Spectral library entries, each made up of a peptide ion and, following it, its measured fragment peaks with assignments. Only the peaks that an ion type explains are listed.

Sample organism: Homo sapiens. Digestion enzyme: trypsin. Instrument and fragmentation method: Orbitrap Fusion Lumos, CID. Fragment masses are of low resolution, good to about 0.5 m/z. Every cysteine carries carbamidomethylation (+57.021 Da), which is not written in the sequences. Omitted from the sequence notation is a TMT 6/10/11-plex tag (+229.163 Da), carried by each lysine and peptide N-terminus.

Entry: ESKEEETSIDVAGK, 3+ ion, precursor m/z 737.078
BEGIN PEAKS
376.32 = 4% y1
433.35 = 19% y2
466.86 = 7% b4^2+
504.38 = 28% y3
505.41 = 2% y3 isotope
531.36 = 12% b5^2+
595.91 = 17% b6^2+
603.45 = 30% y4
604.51 = 4% y4 isotope
646.46 = 13% b7^2+
680.93 = 21% b8-H2O^2+
689.99 = 26% b8^2+
718.48 = 26% y5
719.42 = 6% y5 isotope
746.55 = 5% b9^2+
794.95 = 5% b10-H2O^2+
804.07 = 100% b10^2+
831.53 = 8% y6
853.58 = 30% b11^2+
889.11 = 26% b12^2+
918.56 = 7% y7
926.13 = 8% y13^2+
1019.55 = 8% y8
1148.65 = 3% y9
1277.67 = 2% y10
END PEAKS
Probability correct: 0.99

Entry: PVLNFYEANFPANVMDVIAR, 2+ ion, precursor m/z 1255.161
BEGIN PEAKS
398.22 = 6% a2
426.19 = 20% b2
458.22 = 34% y4
511.35 = 7% a3
539.38 = 24% b3
540.35 = 10% b3 isotope
653.40 = 27% b4
654.33 = 12% b4 isotope
772.46 = 19% a5
800.49 = 37% b5
801.45 = 19% b5 isotope
803.34 = 7% y7
935.46 = 10% a6
963.53 = 16% b6
1067.52 = 14% y10-H2O
1085.59 = 100% y10
1086.57 = 52% y10 isotope
1092.58 = 43% b7
1163.62 = 27% b8
1214.59 = 6% y11-H2O
1232.64 = 38% y11
1233.66 = 22% y11 isotope
1246.43 = 8% precursor-H2O^2+
1277.57 = 24% b9
1346.67 = 23% y12
1347.65 = 24% y12 isotope
1417.72 = 38% y13
1424.72 = 56% b10
1529.59 = 7% y14-NH3
1546.75 = 23% y14
1709.69 = 21% y15
1856.75 = 7% y16
END PEAKS
Probability correct: 0.99

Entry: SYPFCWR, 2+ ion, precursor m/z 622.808
BEGIN PEAKS
289.15 = 13% a1
317.22 = 36% b1
344.17 = 24% y2-NH3
361.20 = 12% y2
452.24 = 24% a2
480.24 = 77% b2
577.31 = 67% b3
613.80 = 81% precursor-H2O^2+
668.23 = 17% y4
724.41 = 64% b4
725.36 = 18% b4 isotope
748.33 = 14% y5-NH3
765.36 = 96% y5
884.37 = 100% b5
928.37 = 54% y6
1042.54 = 17% a6
1070.38 = 31% b6
END PEAKS
Probability correct: 0.99